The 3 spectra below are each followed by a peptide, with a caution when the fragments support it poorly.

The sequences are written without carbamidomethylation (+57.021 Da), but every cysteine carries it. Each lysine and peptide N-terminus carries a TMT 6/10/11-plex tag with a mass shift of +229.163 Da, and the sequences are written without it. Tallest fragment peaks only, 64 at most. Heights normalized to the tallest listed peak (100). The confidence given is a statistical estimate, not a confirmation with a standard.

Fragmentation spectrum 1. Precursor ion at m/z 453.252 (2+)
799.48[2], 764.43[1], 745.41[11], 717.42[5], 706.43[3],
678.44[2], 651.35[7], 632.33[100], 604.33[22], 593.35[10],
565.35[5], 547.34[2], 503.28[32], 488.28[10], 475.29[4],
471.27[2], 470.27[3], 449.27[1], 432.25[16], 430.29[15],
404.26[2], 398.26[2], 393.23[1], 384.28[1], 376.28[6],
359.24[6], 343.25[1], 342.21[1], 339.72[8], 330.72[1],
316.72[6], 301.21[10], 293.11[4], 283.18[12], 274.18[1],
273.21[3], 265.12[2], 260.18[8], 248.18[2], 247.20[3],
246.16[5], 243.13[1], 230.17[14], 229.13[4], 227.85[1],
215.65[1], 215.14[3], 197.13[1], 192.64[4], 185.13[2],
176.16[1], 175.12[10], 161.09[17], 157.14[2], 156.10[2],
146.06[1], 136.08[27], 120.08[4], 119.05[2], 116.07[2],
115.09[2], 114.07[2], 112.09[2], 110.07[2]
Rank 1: AMAELAA
Assignment confidence: 90%
Protein's organism: Homo sapiens
Observed mass: 904.489 Da
Order not shown by the fragments: none
Interpreted peaks:
ion	m/z
y2	161.09
y3	274.18
b1	301.21
b2	432.25
b3	503.28
b4	632.33
b5	745.41
a1	273.21
a2	404.26
a3	475.29
a4	604.33
a5	717.42
int. LA-CO	157.14
int. LA	185.13
int. EL-CO	215.14
int. EL	243.13
whole tag	230.17

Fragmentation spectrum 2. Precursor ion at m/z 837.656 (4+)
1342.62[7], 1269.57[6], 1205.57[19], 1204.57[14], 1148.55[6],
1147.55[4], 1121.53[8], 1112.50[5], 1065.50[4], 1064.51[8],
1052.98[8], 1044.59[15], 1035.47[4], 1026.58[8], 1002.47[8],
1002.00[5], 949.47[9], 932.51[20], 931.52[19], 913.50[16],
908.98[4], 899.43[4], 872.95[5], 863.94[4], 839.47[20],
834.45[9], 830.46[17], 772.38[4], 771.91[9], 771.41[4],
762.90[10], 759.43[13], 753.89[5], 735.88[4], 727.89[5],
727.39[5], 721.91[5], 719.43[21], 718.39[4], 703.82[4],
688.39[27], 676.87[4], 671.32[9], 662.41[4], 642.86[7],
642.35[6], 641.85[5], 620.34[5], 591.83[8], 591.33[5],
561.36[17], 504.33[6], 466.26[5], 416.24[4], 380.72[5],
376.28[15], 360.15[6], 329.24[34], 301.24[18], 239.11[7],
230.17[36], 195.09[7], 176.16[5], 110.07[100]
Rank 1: VPFDAATLHTSTAM(ox)AAQHGMDDDGTGQK
Assignment confidence: 50%
Other candidates: VPFDAATLHTSTAMAAQHGM(ox)DDDGTGQK, probability 45%
The peaks do not settle the modification site.
Protein's organism: Homo sapiens
Observed mass: 3346.595 Da
Interpreted peaks for the leading candidate:
ion	m/z
y1	376.28
y2	504.33
y3	561.36
y4	662.41
y5	719.43
y6	834.45
y7	949.47
y8	1064.51
b1	329.24
b4	688.39
b5	759.43
b6	830.46
b7	931.52
b8	1044.59
b9^2	591.33
b10^2	641.85
b12^2	735.88
b13^2	771.41
b7-H2O	913.50
b8-H2O	1026.58
a1	301.24
int. HG	195.09
int. HT	239.11
int. PFD	360.15
Imm-H	110.07
whole tag	230.17
b10^2 13C	642.35

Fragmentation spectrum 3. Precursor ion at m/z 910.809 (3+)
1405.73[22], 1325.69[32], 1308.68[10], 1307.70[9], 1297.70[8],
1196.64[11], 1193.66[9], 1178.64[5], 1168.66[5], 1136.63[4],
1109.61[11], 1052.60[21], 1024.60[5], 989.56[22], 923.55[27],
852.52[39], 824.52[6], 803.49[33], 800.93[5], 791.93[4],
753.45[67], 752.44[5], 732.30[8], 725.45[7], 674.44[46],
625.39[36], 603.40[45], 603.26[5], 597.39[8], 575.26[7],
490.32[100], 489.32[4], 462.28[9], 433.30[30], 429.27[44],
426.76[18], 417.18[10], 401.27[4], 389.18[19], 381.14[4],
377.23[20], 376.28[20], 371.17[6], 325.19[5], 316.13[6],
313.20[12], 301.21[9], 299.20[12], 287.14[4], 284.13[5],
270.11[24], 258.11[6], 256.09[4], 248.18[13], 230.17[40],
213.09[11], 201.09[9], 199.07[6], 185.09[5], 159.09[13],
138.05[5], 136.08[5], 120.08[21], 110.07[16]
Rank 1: AQPVQVAEGSEPDGFWEALGGK
Assignment confidence: 99%
Protein's organism: Homo sapiens
Observed mass: 2729.405 Da
Order not shown by the fragments: P3-V4
Interpreted peaks:
ion	m/z
y1	376.28
y2	433.30
y3	490.32
y4	603.40
y5	674.44
y6	803.49
y7	989.56
y8	1136.63
y9	1193.66
y10	1308.68
y11	1405.73
b1	301.21
b2	429.27
b4	625.39
b5	753.45
b6	852.52
b7	923.55
b8	1052.60
b9	1109.61
b10	1196.64
b11	1325.69
b10-H2O	1178.64
a2	401.27
a4	597.39
a5	725.45
a6	824.52
a8	1024.60
a10	1168.66
a11	1297.70
int. PD-CO	185.09
int. AE	201.09
int. PD	213.09
int. AEG	258.11
int. PDG	270.11
int. WE	316.13
int. QPV	325.19
int. PDGF	417.18
int. PDGFWE	732.30
Imm-F	120.08
Imm-W	159.09
whole tag	230.17

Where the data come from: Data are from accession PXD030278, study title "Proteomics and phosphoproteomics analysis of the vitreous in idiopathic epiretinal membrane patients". Organism: Homo sapiens. The study characterizes the vitreous proteome and phosphoproteome of patients with idiopathic epiretinal membrane, compared with patients with idiopathic macular hole as controls, to find fibrosis-related biomarkers and therapeutic targets. Samples were TMT-labelled and pooled, with parallel reaction monitoring used for verification. Vitreous lysed with protease and phosphatase inhibitors, acetone-precipitated, trypsin-digested, TMT-labelled, high-pH RP fractionated into 9 fractions, IMAC phosphopeptide enrichment; nanoLC-MS/MS on Orbitrap Exploris 480 with FAIMS, DDA HCD. Protease for the digest: trypsin. Fragmentation by HCD; spectra measured on Orbitrap Exploris 480.